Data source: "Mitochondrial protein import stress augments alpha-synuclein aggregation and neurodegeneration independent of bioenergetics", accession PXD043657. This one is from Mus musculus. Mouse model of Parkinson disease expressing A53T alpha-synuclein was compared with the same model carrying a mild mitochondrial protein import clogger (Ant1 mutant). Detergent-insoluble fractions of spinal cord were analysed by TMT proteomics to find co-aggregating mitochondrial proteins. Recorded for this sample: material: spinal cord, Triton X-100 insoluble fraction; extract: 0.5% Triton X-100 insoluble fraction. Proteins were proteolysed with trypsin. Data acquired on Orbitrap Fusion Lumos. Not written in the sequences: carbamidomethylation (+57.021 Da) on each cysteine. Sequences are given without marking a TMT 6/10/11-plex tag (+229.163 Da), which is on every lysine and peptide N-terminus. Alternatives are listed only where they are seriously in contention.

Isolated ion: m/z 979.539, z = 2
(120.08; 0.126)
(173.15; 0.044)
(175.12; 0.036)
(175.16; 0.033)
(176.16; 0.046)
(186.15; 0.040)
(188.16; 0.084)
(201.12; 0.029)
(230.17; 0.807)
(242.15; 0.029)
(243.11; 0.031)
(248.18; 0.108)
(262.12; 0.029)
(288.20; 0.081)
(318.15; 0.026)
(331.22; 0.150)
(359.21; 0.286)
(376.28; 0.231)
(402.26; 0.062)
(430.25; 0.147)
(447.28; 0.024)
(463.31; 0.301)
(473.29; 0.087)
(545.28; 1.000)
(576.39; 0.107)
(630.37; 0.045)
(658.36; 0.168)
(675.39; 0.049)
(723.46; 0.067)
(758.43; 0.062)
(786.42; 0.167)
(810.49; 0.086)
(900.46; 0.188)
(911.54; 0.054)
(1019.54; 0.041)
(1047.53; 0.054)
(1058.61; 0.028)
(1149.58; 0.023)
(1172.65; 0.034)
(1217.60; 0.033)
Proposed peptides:
#1 EADIQNFTSFISK (very high)
Calculated mass: 1957.0562 Da; Backbone bonds with an ion: 12 of 12; Protein match: Enoyl-CoA delta isomerase 1, mitochondrial (Eci1, P42125); Location: 258-270; Neutral mass: 1957.063 Da; Order not fixed by the main ion series: none
Fragment annotation:
(120.08; 0.126) (immonium F)
(173.15; 0.044) (unknown)
(175.12; 0.036) (unknown)
(175.16; 0.033) (unknown)
(176.16; 0.046) (unknown)
(186.15; 0.040) (unknown)
(188.16; 0.084) (unknown)
(201.12; 0.029) (int. IS)
(230.17; 0.807) (intact tag)
(242.15; 0.029) (int. IQ)
(243.11; 0.031) (int. QN)
(248.18; 0.108) (unknown)
(262.12; 0.029) (int. NF)
(288.20; 0.081) (unknown)
(318.15; 0.026) (unknown)
(331.22; 0.150) (a1)
(359.21; 0.286) (b1)
(376.28; 0.231) (y1)
(402.26; 0.062) (a2)
(430.25; 0.147) (b2)
(447.28; 0.024) (unknown)
(463.31; 0.301) (y2)
(473.29; 0.087) (unknown)
(545.28; 1.000) (b3)
(576.39; 0.107) (y3)
(630.37; 0.045) (a4)
(658.36; 0.168) (b4)
(675.39; 0.049) (unknown)
(723.46; 0.067) (y4)
(758.43; 0.062) (a5)
(786.42; 0.167) (b5)
(810.49; 0.086) (y5)
(900.46; 0.188) (b6)
(911.54; 0.054) (y6)
(1019.54; 0.041) (a7)
(1047.53; 0.054) (b7)
(1058.61; 0.028) (y7)
(1149.58; 0.023) (unknown)
(1172.65; 0.034) (y8)
(1217.60; 0.033) (b9-H2O)